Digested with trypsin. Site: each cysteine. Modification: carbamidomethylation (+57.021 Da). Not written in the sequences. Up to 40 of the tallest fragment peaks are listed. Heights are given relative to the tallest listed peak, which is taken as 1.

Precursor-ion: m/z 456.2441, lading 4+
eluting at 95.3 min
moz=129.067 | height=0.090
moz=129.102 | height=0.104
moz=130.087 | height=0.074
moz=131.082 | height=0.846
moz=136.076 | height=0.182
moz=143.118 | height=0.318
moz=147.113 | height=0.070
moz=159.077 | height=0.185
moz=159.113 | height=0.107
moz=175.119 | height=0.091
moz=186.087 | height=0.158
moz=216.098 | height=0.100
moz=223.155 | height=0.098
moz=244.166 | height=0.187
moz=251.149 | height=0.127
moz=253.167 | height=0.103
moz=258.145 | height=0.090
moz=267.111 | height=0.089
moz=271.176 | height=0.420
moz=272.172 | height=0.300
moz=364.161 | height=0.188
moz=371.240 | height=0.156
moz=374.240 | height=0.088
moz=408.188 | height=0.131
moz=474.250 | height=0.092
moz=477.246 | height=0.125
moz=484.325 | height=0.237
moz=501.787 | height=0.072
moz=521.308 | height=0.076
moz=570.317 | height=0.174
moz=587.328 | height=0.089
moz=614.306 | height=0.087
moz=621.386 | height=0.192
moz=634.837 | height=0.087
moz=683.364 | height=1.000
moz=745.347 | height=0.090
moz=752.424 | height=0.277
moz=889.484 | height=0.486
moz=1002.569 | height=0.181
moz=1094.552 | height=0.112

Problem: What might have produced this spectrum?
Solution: SAGAGIPEHLHMHLVPR (0.99)

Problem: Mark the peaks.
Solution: {"175.119": "y1", "272.172": "y2", "371.240": "y3", "484.325": "y4", "621.386": "y5", "752.424": "y6", "889.484": "y7", "1002.569": "y8", "501.787": "y8(2+)", "570.317": "y9(2+)", "634.837": "y10(2+)", "683.364": "y11(2+)", "159.077": "b2", "216.098": "b3", "131.082": "a2", "129.067": "int AG", "186.087": "int GAG", "223.155": "int HL-CO", "251.149": "int HL", "267.111": "int EH", "364.161": "int PEH", "477.246": "int IPEH", "614.306": "int PEHLH", "745.347": "int PEHLHM"}

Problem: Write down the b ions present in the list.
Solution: b2 and b3.

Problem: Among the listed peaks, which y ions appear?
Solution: y1, y2, y3, y4, y5, y6, y7, y8, y9, y10 and y11.